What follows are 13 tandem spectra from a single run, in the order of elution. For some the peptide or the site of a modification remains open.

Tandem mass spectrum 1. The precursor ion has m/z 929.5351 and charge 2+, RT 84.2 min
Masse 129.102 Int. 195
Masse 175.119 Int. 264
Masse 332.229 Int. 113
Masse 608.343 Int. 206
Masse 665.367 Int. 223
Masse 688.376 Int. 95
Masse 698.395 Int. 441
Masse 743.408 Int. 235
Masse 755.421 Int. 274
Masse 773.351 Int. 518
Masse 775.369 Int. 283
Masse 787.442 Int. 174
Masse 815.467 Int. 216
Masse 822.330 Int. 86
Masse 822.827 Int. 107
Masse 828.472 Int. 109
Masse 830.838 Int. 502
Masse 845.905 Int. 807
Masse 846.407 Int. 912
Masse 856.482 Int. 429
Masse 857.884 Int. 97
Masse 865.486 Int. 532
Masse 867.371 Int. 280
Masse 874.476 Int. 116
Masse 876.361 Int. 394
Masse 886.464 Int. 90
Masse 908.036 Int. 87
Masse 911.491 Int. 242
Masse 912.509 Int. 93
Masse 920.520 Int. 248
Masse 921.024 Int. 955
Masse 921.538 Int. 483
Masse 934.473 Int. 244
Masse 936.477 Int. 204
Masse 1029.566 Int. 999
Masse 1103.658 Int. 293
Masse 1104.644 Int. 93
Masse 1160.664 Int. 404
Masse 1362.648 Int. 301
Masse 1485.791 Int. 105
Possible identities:
  KGQAGQKPALTIGEFK(cam)K 0.35
  anything else 0.65
Observed mass: 1857.056 Da
Fragment assignments: 332.229 = y2, 608.343 = y4, 665.367 = y5, 1160.664 = y10, 865.486 = y16^2, 698.395 = b7, 856.482 = b16^2, 129.102 = y1-H2O, 828.472 = y15-NH3^2, 755.421 = b15-NH3^2, 920.520 = precursor-H2O^2, 921.024 = precursor-NH3^2

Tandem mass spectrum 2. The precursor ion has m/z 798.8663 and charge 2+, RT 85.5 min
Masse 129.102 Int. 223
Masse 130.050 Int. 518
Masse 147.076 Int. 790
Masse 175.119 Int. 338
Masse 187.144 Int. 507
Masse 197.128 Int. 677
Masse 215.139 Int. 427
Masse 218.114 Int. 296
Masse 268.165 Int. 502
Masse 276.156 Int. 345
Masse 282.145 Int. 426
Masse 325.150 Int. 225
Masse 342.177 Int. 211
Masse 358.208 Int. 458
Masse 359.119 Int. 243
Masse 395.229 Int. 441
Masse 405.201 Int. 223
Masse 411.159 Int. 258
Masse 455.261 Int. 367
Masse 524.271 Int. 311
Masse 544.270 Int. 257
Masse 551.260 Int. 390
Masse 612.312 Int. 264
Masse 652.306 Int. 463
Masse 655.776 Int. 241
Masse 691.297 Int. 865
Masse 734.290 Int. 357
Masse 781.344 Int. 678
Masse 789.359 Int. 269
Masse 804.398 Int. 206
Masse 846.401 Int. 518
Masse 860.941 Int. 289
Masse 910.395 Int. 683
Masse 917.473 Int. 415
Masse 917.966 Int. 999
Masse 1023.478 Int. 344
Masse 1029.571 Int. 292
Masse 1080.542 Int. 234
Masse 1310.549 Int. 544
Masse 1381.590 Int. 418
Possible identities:
  ITAN(deam)GDLEETSAAM(ox)R via the M+1 peak 0.90
Observed mass: 1595.718 Da (M+1 peak)
Order taken from the database: I1-T2, N4-D6, S11-M14
Fragment assignments: 175.119 = y1, 551.260 = y5, 652.306 = y6, 781.344 = y7, 910.395 = y8, 1023.478 = y9, 1310.549 = y12, 655.776 = y12^2, 1381.590 = y13, 691.297 = y13^2, 215.139 = b2, 197.128 = b2-H2O, 268.165 = b3-H2O, 187.144 = a2, 789.359 = precursor-H2O^2, 359.119 = int(AN(deam)GD)

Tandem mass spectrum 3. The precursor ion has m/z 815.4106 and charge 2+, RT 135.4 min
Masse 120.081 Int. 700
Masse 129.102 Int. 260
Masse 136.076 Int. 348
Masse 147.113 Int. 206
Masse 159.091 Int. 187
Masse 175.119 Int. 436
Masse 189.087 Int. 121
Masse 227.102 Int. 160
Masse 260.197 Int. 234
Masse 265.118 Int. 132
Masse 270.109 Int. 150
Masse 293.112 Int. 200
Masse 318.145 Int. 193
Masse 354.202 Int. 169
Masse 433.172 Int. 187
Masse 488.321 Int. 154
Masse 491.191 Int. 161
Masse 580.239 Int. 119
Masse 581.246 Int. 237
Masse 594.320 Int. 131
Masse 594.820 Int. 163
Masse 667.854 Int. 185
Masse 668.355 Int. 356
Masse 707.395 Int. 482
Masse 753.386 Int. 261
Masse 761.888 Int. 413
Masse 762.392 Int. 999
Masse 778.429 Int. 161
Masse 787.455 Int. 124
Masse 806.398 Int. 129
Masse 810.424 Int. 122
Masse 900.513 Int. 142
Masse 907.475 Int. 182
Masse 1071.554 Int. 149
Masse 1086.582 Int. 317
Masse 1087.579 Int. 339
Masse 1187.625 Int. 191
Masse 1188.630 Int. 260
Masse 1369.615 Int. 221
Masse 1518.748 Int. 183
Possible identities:
  RGETPDELNLEDLK via the M+1 peak 0.30
  anything else 0.70
Observed mass: 1628.807 Da (M+1 peak)
Fragment assignments: 147.113 = y1, 260.197 = y2, 1369.615 = b12, 129.102 = y1-H2O, 806.398 = precursor-NH3^2

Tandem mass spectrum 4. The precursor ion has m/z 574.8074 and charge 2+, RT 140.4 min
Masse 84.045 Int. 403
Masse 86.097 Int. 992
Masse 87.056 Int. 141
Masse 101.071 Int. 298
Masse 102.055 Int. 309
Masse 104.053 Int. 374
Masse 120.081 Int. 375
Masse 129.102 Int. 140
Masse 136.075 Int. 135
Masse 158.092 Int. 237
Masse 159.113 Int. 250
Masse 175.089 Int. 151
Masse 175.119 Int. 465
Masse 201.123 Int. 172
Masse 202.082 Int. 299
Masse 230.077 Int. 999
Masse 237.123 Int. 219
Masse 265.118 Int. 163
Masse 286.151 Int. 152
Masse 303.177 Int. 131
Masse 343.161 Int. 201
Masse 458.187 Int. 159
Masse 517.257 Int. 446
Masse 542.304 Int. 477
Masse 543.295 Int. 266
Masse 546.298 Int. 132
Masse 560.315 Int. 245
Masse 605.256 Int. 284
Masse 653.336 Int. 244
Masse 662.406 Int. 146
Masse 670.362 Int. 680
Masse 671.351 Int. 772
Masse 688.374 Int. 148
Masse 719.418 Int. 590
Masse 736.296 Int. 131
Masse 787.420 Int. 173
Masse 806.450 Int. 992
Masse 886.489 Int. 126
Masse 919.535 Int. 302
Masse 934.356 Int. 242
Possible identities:
  (cam)-GDLSGGGFLIR 0.65
  GD(cam)LSGGGFLIR 0.10
  anything else 0.25
Positional isomers that this scan does not fully resolve.
Observed mass: 1147.600 Da
Fragment assignments for the first candidate: 175.119 = y1, 719.418 = y7, 806.450 = y8, 919.535 = y9, 230.077 = b2, 343.161 = b3, 158.092 = y1-NH3, 87.056 = a1, 202.082 = a2, 201.123 = int(LS), 86.097 = imm(L/I), 120.081 = imm(F)

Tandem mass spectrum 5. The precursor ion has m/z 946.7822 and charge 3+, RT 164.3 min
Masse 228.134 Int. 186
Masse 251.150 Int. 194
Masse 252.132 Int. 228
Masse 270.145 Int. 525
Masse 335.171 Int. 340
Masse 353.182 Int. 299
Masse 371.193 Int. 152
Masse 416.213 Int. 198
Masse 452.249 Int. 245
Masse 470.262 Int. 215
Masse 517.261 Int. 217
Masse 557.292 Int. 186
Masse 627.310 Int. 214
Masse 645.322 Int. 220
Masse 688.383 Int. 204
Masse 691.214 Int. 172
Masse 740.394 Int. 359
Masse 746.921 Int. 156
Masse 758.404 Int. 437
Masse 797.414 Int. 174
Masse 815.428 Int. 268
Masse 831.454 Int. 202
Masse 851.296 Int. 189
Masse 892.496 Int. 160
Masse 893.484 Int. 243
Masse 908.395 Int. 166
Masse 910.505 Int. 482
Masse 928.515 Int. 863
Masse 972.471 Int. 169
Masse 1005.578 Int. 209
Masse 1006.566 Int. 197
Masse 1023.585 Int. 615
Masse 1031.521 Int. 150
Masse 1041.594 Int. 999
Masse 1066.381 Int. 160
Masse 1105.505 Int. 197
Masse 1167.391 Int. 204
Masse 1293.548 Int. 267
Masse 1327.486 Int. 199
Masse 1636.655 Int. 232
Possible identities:
  STVQTQLGLLPATTVSSSSQGDDNSSDAA via the M+1 peak 0.90
Observed mass: 2837.325 Da (M+1 peak)
Order taken from the database: S1-Q4, P11-V15, S19-Q20, G21-A29
Fragment assignments: 851.296 = y9, 1066.381 = y11, 1327.486 = y14, 416.213 = b4, 517.261 = b5, 645.322 = b6, 758.404 = b7, 815.428 = b8, 928.515 = b9, 1041.594 = b10, 270.145 = b3-H2O, 627.310 = b6-H2O, 740.394 = b7-H2O, 797.414 = b8-H2O, 910.505 = b9-H2O, 1023.585 = b10-H2O, 228.134 = int(VQ), 371.193 = int(PATT), 470.262 = int(PATTV), 557.292 = int(PATTVS)

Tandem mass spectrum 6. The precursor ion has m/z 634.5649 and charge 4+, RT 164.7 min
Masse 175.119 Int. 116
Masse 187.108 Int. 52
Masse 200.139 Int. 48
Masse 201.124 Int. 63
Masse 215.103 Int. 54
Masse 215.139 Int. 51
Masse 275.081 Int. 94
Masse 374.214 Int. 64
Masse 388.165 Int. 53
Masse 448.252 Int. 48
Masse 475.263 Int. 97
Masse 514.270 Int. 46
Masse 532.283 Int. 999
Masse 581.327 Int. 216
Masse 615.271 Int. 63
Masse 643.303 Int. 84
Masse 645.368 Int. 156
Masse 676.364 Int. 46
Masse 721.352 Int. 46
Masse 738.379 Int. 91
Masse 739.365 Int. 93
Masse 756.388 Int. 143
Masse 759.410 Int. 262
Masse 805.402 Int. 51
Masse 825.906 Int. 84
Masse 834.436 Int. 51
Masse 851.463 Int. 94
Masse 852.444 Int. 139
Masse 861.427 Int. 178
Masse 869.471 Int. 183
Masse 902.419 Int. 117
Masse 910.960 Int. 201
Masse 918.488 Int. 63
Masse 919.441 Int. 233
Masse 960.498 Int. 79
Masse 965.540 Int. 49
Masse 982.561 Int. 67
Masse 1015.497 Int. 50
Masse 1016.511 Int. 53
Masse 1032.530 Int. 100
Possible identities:
  VDSGQQVVATEDHHILEDITTAR via the M+1 peak 0.80
  anything else 0.20
Observed mass: 2534.230 Da (M+1 peak)
Fragment assignments: 175.119 = y1, 448.252 = y4, 676.364 = y6, 805.402 = y7, 918.488 = y8, 825.906 = y14^2, 861.427 = y15^2, 910.960 = y16^2, 960.498 = y17^2, 215.103 = b2, 615.271 = b6, 187.108 = a2

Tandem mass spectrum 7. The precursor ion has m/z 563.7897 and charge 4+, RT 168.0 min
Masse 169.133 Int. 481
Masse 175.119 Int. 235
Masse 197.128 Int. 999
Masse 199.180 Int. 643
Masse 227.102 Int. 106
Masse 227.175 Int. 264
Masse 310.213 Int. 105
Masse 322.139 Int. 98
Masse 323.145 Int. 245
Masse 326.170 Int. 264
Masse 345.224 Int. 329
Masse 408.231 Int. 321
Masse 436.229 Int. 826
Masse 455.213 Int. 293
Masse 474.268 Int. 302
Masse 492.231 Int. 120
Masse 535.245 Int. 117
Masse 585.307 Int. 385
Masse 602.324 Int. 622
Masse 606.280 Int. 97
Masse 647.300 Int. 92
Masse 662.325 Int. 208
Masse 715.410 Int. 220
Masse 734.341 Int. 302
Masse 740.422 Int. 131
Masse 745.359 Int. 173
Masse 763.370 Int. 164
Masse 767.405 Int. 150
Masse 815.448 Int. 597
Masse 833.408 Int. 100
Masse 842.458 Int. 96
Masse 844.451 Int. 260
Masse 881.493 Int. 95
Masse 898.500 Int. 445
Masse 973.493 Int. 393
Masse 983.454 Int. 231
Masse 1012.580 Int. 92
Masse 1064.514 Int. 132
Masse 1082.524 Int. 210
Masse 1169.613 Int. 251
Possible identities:
  HGGAIPETYGVPVEEIQEGIR via the M+1 peak 0.99
Observed mass: 2251.130 Da (M+1 peak)
Order taken from the database: H1-A4, P6-E7, Y9-G10, P12-V13, G19-I20
Fragment assignments: 175.119 = y1, 345.224 = y3, 474.268 = y4, 602.324 = y5, 715.410 = y6, 844.451 = y7, 973.493 = y8, 1169.613 = y10, 585.307 = y10^2, 323.145 = b4, 436.229 = b5, 662.325 = b7, 763.370 = b8, 983.454 = b10, 492.231 = b10^2, 1082.524 = b11, 745.359 = b8-H2O, 1064.514 = b11-H2O, 169.133 = int(VP-CO), 197.128 = int(VP), 227.102 = int(PE), 322.139 = int(TYG), 326.170 = int(PVE), 455.213 = int(PVEE), 647.300 = int(PETYGV)

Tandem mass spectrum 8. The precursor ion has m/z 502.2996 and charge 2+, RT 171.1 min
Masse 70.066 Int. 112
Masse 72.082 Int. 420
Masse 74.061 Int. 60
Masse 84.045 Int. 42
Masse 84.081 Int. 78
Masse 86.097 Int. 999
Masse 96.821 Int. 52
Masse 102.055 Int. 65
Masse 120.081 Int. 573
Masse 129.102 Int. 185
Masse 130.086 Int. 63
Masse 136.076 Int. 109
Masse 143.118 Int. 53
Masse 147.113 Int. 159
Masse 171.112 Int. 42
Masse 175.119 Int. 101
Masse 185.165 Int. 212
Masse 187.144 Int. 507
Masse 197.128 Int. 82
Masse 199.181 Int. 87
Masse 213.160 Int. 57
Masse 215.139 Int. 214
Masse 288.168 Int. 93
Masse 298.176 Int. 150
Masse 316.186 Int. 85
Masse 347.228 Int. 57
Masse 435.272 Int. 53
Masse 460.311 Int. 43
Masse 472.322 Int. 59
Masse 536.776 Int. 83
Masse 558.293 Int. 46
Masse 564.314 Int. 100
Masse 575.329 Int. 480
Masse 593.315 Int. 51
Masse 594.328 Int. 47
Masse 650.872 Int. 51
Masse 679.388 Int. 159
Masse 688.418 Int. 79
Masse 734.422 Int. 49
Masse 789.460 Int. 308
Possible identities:
  TLTLPFVGR 0.98
Observed mass: 1002.585 Da
Order taken from the database: T1-L2, P5-G8
Fragment assignments: 175.119 = y1, 575.329 = y5, 288.168 = y5^2, 688.418 = y6, 789.460 = y7, 215.139 = b2, 316.186 = b3, 197.128 = b2-H2O, 298.176 = b3-H2O, 74.061 = a1, 187.144 = a2, 70.066 = imm(P), 72.082 = imm(V), 86.097 = imm(L/I), 120.081 = imm(F)

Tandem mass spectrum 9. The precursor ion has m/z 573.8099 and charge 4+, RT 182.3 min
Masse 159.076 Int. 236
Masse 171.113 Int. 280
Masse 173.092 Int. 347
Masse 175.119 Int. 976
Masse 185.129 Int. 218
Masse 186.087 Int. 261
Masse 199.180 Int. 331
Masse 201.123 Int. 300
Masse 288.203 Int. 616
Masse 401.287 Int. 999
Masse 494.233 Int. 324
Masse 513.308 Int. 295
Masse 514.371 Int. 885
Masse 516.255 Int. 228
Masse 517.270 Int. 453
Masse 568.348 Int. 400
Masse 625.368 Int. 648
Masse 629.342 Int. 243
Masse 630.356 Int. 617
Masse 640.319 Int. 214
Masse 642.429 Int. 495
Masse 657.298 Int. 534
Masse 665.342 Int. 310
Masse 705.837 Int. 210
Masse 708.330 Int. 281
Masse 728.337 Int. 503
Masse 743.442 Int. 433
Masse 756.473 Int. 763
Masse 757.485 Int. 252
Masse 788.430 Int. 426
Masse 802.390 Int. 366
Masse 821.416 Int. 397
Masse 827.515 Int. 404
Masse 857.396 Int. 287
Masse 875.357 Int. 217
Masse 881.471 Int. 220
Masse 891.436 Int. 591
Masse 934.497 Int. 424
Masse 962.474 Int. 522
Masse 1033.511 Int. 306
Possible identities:
  EAPVHLFDAATGGPTANQLILR via the M+1 peak 0.90
Observed mass: 2291.210 Da (M+1 peak)
Order taken from the database: E1-G13, P14-T15
Fragment assignments: 175.119 = y1, 288.203 = y2, 401.287 = y3, 514.371 = y4, 642.429 = y5, 756.473 = y6, 827.515 = y7, 513.308 = y9^2, 516.255 = b5-H2O, 629.342 = b6-H2O, 891.436 = b8-H2O, 962.474 = b9-H2O, 1033.511 = b10-H2O, 173.092 = a2, 159.076 = int(TG), 186.087 = int(AN)

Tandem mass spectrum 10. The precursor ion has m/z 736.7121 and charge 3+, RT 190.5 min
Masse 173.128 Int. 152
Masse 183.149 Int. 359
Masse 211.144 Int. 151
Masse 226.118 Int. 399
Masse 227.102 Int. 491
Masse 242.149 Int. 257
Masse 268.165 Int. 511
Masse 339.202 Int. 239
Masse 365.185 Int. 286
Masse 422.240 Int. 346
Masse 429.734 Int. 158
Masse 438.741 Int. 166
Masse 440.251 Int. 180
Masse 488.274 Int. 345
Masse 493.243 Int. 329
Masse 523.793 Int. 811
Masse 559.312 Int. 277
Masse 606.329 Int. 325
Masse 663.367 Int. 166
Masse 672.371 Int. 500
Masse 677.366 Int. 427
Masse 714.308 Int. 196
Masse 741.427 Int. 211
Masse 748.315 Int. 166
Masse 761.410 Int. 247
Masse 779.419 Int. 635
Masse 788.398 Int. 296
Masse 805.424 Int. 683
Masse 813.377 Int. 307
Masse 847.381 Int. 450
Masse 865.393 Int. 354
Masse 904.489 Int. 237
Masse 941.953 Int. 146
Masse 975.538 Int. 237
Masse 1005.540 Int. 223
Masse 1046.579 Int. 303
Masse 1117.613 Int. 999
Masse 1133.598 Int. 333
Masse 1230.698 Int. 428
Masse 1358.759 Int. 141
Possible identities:
  ETYN(deam)SLGVPIGATVQAIQAM(ox)K 0.80
  anything else 0.20
Observed mass: 2207.114 Da
Fragment assignments: 365.185 = y3, 493.243 = y4, 606.329 = y5, 677.366 = y6, 805.424 = y7, 904.489 = y8, 1005.540 = y9, 1133.598 = y11, 672.371 = y13^2, 865.393 = b8, 741.427 = y7-CH4SO, 788.398 = y7-NH3, 663.367 = y13-H2O^2, 748.315 = b7-H2O, 847.381 = b8-H2O, 242.149 = int(IGA), 268.165 = int(PIG), 339.202 = int(PIGA), 440.251 = int(PIGAT)

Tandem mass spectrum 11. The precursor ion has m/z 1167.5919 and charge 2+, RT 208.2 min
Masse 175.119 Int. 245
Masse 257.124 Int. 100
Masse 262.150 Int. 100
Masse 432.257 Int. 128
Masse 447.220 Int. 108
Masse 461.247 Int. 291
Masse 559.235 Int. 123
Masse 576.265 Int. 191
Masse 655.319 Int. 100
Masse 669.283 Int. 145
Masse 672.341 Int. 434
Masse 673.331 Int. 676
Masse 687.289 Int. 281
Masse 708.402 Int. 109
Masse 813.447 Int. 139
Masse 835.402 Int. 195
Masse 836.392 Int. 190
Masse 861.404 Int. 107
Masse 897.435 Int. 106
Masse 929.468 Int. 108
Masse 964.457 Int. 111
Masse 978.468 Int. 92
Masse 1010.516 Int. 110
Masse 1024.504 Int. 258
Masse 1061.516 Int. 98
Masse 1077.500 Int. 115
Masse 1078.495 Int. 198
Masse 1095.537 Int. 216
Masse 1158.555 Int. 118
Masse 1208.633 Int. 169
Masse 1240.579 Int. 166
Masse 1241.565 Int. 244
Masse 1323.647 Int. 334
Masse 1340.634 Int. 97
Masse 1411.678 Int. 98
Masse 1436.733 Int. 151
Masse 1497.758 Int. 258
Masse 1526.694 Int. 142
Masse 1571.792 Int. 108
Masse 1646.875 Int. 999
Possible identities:
  AETEQQPLLDLASNDYLGLSR via the M+1 peak 0.99
Observed mass: 2333.169 Da (M+1 peak)
Order taken from the database: A1-Q5, P7-L8, S13-D15, Y16-L17, G18-L19
Fragment assignments: 175.119 = y1, 262.150 = y2, 432.257 = y4, 708.402 = y6, 1024.504 = y9, 1095.537 = y10, 1208.633 = y11, 1323.647 = y12, 1436.733 = y13, 1646.875 = y15, 559.235 = b5, 687.289 = b6, 897.435 = b8, 1010.516 = b9, 669.283 = b6-H2O, 1158.555 = precursor-NH3^2, 257.124 = int(QQ)

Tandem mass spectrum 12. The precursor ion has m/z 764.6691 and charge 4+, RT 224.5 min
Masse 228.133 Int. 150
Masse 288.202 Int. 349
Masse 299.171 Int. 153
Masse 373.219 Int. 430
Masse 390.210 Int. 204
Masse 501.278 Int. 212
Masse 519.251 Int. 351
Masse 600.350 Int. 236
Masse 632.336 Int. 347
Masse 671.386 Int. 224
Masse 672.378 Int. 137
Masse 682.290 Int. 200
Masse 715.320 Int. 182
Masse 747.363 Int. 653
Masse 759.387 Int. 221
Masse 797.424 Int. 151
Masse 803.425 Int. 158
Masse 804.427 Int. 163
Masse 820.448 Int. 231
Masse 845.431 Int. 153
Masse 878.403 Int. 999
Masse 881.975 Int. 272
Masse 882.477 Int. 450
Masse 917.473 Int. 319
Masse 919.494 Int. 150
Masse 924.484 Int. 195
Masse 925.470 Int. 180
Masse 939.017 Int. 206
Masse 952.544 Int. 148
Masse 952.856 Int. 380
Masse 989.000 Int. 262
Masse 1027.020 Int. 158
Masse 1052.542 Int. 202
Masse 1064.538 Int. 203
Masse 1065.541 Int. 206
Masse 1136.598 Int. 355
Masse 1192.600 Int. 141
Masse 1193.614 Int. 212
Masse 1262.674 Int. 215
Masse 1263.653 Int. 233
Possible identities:
  AQVNLAPDKELLGLLTQ(deam)HDVDIAVQPTR 0.55
  AQVNLAPDKELLGLLTQHDVDIAVQPTR via the M+1 peak 0.10
  AQVN(deam)LAPDKELLGLLTQHDVDIAVQPTR 0.05
  anything else 0.30
Observed mass: 3054.647 Da
Fragment assignments for the first candidate: 373.219 = y3, 501.278 = y4, 600.350 = y5, 671.386 = y6, 797.424 = y14^2, 882.477 = y16^2, 939.017 = y17^2, 820.448 = y22^3, 952.856 = y26^3, 299.171 = b3, 1136.598 = b21^2, 845.431 = y15-NH3^2, 919.494 = b9-H2O

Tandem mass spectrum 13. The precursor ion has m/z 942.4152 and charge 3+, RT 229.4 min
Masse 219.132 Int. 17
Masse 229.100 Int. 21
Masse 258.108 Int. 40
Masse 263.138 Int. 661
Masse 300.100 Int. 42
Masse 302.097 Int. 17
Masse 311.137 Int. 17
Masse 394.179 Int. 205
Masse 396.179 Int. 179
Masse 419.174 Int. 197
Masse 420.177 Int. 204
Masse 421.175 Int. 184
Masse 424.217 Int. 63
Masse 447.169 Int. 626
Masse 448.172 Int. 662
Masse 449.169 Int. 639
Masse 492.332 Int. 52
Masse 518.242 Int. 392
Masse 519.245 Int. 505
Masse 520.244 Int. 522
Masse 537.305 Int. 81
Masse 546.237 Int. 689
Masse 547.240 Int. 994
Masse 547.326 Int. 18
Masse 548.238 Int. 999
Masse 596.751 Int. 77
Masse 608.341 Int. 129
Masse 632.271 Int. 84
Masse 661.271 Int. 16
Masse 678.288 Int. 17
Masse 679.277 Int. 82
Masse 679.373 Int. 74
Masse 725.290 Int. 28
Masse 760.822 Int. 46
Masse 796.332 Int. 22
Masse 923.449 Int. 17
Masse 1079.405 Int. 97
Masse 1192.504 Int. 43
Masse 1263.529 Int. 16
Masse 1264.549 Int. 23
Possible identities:
  M(ox)PVTTGDC(cam)SNIAGEAASYFDMVISAIS via the M+2 peak 0.60
  anything else 0.40
Observed mass: 2824.224 Da (M+2 peak)
Fragment assignments: 219.132 = y2, 1079.405 = b10, 1192.504 = b11, 1263.529 = b12

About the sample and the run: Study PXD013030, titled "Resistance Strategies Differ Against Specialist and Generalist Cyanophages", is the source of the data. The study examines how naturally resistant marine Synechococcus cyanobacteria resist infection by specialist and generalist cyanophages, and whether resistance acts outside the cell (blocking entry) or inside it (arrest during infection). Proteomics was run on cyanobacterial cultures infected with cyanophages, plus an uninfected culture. Conditions of this sample: organism: Synechococcus; treatment: uninfected. Peptides were generated by digestion with trypsin. Fragment spectra were generated by HCD and measured on Q Exactive.